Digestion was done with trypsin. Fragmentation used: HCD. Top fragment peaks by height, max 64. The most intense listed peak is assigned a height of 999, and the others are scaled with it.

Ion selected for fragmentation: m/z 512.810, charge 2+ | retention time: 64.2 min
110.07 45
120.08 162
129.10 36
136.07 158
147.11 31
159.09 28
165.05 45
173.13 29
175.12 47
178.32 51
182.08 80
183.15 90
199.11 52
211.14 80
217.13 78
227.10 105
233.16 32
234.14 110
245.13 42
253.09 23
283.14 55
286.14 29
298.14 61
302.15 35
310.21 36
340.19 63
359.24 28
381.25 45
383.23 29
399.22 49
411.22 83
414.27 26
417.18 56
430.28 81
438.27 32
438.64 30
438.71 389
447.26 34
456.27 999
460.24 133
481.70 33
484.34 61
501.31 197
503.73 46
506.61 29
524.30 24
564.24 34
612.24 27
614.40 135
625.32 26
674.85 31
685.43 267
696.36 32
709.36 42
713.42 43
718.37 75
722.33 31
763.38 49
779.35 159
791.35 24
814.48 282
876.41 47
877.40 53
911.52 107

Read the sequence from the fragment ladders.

A neutral mass of 1023.605 Da follows from the precursor at m/z 512.810 with charge 2+.

The y series goes from the C-terminus, and its starting value is water plus a proton (19.018):
y1 175.12: +156.10 = R
y3 359.24: +184.12 = a gap that could be A + L/I
y4 430.28: +71.04 = A
y5 501.31: +71.03 = A
y6 614.40: +113.09 = L/I
y7 685.43: +71.03 = A
y8 814.48: +129.05 = E
y9 911.52: +97.04 = P
Spacing between the final y ion and MH+: 113.09 = L/I

Stepping through the b ions from the N-terminus, beginning from a proton (1.007):
b2 211.14: +210.13 = a gap that could be L/I + P
b3 340.19: +129.05 = E
b4 411.22: +71.03 = A
b5 524.30: +113.08 = L/I

These steps get as far as LPEALAA[gap 184.12]R, leaving the gaps open. Mass does not tell L from I, so L stands for either.

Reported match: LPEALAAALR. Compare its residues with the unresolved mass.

184.12: AL, 184.121 by calculation
Its calculated mass is 1023.608 Da, and the precursor gives 1023.605.

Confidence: very high
Fragment assignments:
| m/z | ion |
|---|---|
| 175.12 | y1 |
| 183.15 | a2 |
| 199.11 | PE-CO internal |
| 211.14 | b2 |
| 227.10 | PE internal |
| 298.14 | PEA internal |
| 340.19 | b3 |
| 359.24 | y3 |
| 383.23 | a4 |
| 411.22 | b4 |
| 430.28 | y4 |
| 447.26 | y9-H2O^2 |
| 456.27 | y9^2 |
| 501.31 | y5 |
| 524.30 | b5 |
| 614.40 | y6 |
| 685.43 | y7 |
| 814.48 | y8 |
| 911.52 | y9 |